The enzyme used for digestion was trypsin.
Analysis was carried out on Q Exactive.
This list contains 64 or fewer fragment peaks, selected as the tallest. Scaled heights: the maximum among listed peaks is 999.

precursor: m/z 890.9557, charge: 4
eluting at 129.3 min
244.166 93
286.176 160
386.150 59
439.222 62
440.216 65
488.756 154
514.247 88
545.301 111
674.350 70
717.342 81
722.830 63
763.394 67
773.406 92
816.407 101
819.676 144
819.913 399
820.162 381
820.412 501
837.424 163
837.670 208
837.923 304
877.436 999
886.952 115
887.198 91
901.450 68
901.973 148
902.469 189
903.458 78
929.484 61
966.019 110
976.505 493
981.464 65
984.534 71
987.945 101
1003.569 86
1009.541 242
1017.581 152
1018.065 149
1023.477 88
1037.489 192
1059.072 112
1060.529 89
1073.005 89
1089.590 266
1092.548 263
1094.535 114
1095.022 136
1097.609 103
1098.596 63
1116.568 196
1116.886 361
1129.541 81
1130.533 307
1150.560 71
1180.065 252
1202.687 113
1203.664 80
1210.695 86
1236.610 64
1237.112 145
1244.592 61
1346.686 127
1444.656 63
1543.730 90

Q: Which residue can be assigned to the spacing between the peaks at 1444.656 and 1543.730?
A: It works out to 99.074, which fits valine (V) (residue mass 99.068).

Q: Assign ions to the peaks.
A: {"244.166": "y2+ +PK", "763.394": "y6+", "820.412": "y7+ +G", "877.436": "y8+ +G", "439.222": "y8++", "976.505": "y9+ +V", "488.756": "y9++", "1089.590": "y10+ +L", "545.301": "y10++", "1202.687": "y11+ +I", "901.973": "y17++", "966.019": "y18++ +K", "1009.541": "y19++ +S", "1059.072": "y20++ +V", "1092.548": "y30+++", "837.424": "y31++++ +A", "286.176": "b3+ +TIA", "1129.541": "b10+", "1444.656": "b13+ +DAE", "722.830": "b13++", "1543.730": "b14+ +V", "1037.489": "b19++", "1130.533": "b21++ +GE", "1180.065": "b22++ +V", "1236.610": "b23++ +I", "386.150": "internal-PC(cam)Q", "514.247": "internal-PC(cam)QK", "837.670": "y31++++ 13C", "837.923": "y31++++ 13C2", "902.469": "y17++ 13C", "1237.112": "b23++ 13C"}

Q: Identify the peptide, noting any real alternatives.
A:
  TIAPC(cam)QKAMQDAEVSKSDIGEVILVGGMTRMPK (99%)